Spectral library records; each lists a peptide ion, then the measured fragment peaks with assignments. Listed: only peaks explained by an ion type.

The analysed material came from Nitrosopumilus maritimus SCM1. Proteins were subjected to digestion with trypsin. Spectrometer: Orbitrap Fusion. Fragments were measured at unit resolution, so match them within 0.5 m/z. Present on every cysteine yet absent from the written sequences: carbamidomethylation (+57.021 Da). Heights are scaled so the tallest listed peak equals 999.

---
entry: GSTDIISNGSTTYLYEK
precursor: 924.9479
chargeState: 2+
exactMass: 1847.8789
msms:
  147.06: 216  # y1
  258.17: 247  # y2-H2O
  343.15: 469  # b4-H2O
  361.18: 777  # b4
  362.19: 153  # b4 isotope
  439.28: 586  # y3
  440.15: 141  # y3 isotope
  446.28: 490  # a5
  456.27: 466  # b5-H2O
  474.26: 999  # b5
  552.38: 256  # y4
  569.26: 189  # b6-H2O
  587.37: 170  # b6
  715.36: 286  # y5
  816.54: 142  # y6
  817.49: 211  # a9
  1004.53: 184  # y8
  1061.59: 366  # y9
  1062.54: 258  # y9 isotope
  1175.59: 290  # y10
  1262.63: 934  # y11
  1375.73: 641  # y12
Certainty: very high, 99%